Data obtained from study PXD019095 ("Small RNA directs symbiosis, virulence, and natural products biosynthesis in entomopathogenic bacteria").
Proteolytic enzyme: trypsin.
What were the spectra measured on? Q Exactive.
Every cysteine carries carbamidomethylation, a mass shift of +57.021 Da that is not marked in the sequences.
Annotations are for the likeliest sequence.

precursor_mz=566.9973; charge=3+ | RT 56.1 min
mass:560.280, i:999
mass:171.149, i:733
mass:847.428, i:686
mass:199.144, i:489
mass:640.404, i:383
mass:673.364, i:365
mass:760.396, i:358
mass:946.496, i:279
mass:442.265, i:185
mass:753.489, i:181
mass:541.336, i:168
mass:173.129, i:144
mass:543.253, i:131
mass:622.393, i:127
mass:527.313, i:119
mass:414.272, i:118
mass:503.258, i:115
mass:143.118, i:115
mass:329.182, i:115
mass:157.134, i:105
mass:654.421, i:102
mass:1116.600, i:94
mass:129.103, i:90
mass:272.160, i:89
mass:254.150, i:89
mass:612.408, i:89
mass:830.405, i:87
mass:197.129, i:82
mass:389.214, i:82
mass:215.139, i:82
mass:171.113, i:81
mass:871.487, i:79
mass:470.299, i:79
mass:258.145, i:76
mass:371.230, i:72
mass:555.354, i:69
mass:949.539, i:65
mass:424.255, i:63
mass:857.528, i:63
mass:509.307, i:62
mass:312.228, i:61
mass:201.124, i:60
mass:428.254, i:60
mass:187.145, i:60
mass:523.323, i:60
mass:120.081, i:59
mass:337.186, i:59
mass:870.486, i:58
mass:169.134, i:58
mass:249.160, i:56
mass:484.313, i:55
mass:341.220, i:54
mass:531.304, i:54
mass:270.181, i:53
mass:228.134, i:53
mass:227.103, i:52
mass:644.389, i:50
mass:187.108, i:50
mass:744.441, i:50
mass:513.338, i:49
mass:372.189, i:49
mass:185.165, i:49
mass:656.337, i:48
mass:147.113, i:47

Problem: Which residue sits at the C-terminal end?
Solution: Lysine (K)

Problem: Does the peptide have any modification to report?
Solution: No, there is none to report.

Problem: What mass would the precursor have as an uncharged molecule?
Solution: The expression (m/z − 1.00728) × 3 evaluates to 1697.970 Da.

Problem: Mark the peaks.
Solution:
ion	m/z
y1-H2O	129.103
internal GL-CO	143.118
y1	147.113
internal GL	171.113
a2	171.149
internal SI-CO	173.129
internal VS	187.108
internal IT-CO	187.145
internal IT-H2O	197.129
b2	199.144
internal SI	201.124
internal IT	215.139
internal GLG	228.134
internal ITG-H2O	254.150
y2-NH3	258.145
internal GIV	270.181
internal ITG	272.160
b3	312.228
internal TGLG	329.182
y6^2+	337.186
internal GLGI	341.220
internal VITG	371.230
y3-NH3	372.189
y3	389.214
b5	470.299
y4	503.258
y5-NH3	543.253
y5	560.280
a7	612.408
b7-H2O	622.393
b7	640.404
y6-NH3	656.337
y6	673.364
b8	753.489
y7	760.396
y8-NH3	830.405
y8	847.428
y9	946.496
y11	1116.600

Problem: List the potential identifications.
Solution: VVITGLGIVSSIGNNQK
How sure: very strong

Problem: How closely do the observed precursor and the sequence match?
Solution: The m/z should be 566.9965 in theory, so the error is +1.5 ppm.

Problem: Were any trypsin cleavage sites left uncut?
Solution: No, none.

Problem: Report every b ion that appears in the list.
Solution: b2, b3, b5, b7 and b8.